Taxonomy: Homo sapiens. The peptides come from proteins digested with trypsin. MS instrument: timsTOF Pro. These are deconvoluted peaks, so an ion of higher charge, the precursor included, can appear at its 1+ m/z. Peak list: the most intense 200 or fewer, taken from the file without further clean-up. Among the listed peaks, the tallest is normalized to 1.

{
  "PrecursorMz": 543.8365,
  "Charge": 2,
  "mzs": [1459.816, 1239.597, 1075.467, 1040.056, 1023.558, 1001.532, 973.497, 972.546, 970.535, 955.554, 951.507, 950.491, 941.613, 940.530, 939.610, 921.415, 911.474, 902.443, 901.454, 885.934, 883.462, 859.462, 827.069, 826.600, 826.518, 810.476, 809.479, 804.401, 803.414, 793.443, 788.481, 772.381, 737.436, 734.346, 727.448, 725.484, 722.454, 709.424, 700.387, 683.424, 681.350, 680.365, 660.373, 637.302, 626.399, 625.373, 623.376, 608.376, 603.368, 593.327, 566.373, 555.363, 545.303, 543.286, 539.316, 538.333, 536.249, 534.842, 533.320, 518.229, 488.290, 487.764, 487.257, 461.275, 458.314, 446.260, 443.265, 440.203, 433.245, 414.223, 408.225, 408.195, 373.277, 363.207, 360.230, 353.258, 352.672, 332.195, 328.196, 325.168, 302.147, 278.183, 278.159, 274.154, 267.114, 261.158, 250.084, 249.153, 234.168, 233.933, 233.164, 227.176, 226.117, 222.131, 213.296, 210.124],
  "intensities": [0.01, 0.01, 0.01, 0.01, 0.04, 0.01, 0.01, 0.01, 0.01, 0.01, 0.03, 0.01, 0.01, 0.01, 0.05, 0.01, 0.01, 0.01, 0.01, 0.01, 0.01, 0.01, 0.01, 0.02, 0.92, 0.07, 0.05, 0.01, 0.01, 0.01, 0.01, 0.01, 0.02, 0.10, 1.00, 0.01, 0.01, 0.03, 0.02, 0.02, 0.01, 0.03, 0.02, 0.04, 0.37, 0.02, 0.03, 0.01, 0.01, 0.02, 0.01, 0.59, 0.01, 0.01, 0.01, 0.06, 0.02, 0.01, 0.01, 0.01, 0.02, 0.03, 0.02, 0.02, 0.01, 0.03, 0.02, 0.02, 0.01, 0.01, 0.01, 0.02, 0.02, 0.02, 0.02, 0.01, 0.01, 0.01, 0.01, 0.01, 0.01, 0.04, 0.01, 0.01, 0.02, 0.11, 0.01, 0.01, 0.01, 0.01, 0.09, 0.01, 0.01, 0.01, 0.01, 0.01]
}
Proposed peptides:
1) FLVTAPGIIR, probability 99%
PTMs: none; Calculated monoisotopic mass: 1085.6597 Da; Precursor mass error: -1.2 ppm; Matched intensity: 75%; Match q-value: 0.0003; Protein's organism: Homo sapiens; Precursor neutral mass: 1085.658 Da; Stretches of unproven order: G7-R10
Ion assignments:
226.12,internal-APG
227.18,internal-II
233.16,a2
234.17,a2 isotope
261.16,b2
278.18,y5++
360.23,b3
443.27,b4-H2O
458.31,y4
461.28,b4
534.84,precursor-H2O++
538.33,y5-NH3
555.36,y5
626.40,y6
709.42,y7-H2O
727.45,y7
809.48,y8-NH3
826.52,y8
939.61,y9